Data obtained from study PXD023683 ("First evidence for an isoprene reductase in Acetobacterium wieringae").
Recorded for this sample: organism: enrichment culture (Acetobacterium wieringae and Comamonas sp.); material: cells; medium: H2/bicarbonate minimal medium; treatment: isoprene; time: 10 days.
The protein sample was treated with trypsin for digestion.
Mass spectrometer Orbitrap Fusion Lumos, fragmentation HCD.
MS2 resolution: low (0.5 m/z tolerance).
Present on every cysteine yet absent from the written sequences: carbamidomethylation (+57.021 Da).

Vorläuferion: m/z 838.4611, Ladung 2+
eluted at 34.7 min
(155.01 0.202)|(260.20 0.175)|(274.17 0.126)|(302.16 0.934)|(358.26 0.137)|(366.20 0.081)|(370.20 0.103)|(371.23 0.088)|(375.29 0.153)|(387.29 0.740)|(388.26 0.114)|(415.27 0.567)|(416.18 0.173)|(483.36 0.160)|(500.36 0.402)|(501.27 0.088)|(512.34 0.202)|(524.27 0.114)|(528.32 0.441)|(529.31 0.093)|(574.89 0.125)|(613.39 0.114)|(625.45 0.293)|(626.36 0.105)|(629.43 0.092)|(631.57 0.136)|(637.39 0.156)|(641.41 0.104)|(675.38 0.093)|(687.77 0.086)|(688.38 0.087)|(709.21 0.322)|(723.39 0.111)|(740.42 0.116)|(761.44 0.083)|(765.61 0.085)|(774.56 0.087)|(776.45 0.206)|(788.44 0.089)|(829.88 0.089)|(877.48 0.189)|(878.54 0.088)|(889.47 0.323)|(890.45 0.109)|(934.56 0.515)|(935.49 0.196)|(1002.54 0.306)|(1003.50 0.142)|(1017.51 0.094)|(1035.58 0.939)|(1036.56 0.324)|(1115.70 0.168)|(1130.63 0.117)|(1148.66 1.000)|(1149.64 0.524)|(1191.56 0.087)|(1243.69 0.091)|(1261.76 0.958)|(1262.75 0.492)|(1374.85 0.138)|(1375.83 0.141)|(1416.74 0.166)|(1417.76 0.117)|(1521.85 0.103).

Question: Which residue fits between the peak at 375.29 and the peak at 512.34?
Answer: Observed 137.05, residue mass 137.06, matched to histidine (H).

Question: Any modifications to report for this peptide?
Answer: No modification to report.

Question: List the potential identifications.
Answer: {"GPFIIITGHDLHDLK": "almost certain, 99%"}

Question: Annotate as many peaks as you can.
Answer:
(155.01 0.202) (b2)|(260.20 0.175) (y2)|(274.17 0.126) (a3)|(302.16 0.934) (b3)|(358.26 0.137) (y3-NH3)|(366.20 0.081) (?)|(370.20 0.103) (?)|(371.23 0.088) (?)|(375.29 0.153) (y3)|(387.29 0.740) (a4)|(388.26 0.114) (?)|(415.27 0.567) (b4)|(416.18 0.173) (b4 M+1)|(483.36 0.160) (?)|(500.36 0.402) (a5)|(501.27 0.088) (?)|(512.34 0.202) (y4)|(524.27 0.114) (?)|(528.32 0.441) (b5)|(529.31 0.093) (b5 M+1)|(574.89 0.125) (y10 2+)|(613.39 0.114) (a6)|(625.45 0.293) (y5)|(626.36 0.105) (y5 M+1)|(629.43 0.092) (?)|(631.57 0.136) (y11 2+)|(637.39 0.156) (?)|(641.41 0.104) (b6)|(675.38 0.093) (?)|(687.77 0.086) (?)|(688.38 0.087) (?)|(709.21 0.322) (b13 2+)|(723.39 0.111) (y6-NH3)|(740.42 0.116) (y6)|(761.44 0.083) (y13 2+)|(765.61 0.085) (b14 2+)|(774.56 0.087) (?)|(776.45 0.206) (?)|(788.44 0.089) (?)|(829.88 0.089) (?)|(877.48 0.189) (y7)|(878.54 0.088) (y7 M+1)|(889.47 0.323) (?)|(890.45 0.109) (?)|(934.56 0.515) (y8)|(935.49 0.196) (y8 M+1)|(1002.54 0.306) (?)|(1003.50 0.142) (?)|(1017.51 0.094) (y9-H2O)|(1035.58 0.939) (y9)|(1036.56 0.324) (y9 M+1)|(1115.70 0.168) (?)|(1130.63 0.117) (y10-H2O)|(1148.66 1.000) (y10)|(1149.64 0.524) (y10 M+1)|(1191.56 0.087) (?)|(1243.69 0.091) (y11-H2O)|(1261.76 0.958) (y11)|(1262.75 0.492) (y11 M+1)|(1374.85 0.138) (y12)|(1375.83 0.141) (y12 M+1)|(1416.74 0.166) (b13)|(1417.76 0.117) (b13 M+1)|(1521.85 0.103) (y13).

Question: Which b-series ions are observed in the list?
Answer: b2, b3, b4, b5, b6, b13 and b14.

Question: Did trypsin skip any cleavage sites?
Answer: None were missed.

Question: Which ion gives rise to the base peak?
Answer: m/z 1148.66: y10, the last 10 residues (ITGHDLHDLK), charge 1+.